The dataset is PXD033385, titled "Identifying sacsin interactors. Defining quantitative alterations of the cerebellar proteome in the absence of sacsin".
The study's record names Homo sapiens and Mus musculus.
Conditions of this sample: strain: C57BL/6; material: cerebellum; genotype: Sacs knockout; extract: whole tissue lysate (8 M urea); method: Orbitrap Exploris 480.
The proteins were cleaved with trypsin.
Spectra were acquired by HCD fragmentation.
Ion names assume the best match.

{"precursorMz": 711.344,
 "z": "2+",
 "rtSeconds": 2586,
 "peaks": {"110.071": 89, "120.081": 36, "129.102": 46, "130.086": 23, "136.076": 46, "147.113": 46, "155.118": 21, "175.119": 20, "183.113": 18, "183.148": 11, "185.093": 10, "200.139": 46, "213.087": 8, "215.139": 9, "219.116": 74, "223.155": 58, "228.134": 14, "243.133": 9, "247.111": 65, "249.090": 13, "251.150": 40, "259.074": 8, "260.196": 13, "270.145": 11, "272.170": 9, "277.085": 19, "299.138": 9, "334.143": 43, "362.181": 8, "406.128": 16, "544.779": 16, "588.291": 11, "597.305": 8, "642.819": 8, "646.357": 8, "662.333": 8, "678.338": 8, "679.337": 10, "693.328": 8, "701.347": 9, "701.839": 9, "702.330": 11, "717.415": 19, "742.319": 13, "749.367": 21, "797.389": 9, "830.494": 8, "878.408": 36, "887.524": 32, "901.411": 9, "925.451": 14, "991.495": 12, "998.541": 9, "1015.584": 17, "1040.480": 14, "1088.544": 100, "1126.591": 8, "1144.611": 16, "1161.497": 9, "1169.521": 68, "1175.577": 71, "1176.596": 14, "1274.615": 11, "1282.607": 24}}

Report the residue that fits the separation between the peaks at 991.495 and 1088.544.
gap=97.049; residue=proline (P); residue mass=97.053

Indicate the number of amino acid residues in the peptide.
The peptide has 13 residues.

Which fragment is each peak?
y1 +K (147.113); y6 (662.333); y7 +S (749.367); y8 +E (878.408); y9 +I (991.495); y10 +P (1088.544); y10 2+ (544.779); y11 +S (1175.577); y11 2+ (588.291); b2 +M(ox)V (247.111); b3 +S (334.143); y1-H2O (129.102); y1-NH3 (130.086); b2-CH4SO (183.113); b3-CH4SO (270.145); a2 (219.116)

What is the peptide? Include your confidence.
M(ox)VSPIESAEDLSK
ID confidence: 98%

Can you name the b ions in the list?
b2 and b3.

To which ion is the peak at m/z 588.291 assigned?
At m/z 588.291: y11 2+, corresponding to the last 11 residues (SPIESAEDLSK), charge 2+.

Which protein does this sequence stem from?
Glutamate receptor 2 (GRIA2, P42262, Homo sapiens), residues 650 to 662 (shared; other genes: 1).

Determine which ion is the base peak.
Peak at m/z 1088.544, assigned y10: the last 10 residues (PIESAEDLSK), charge 1+.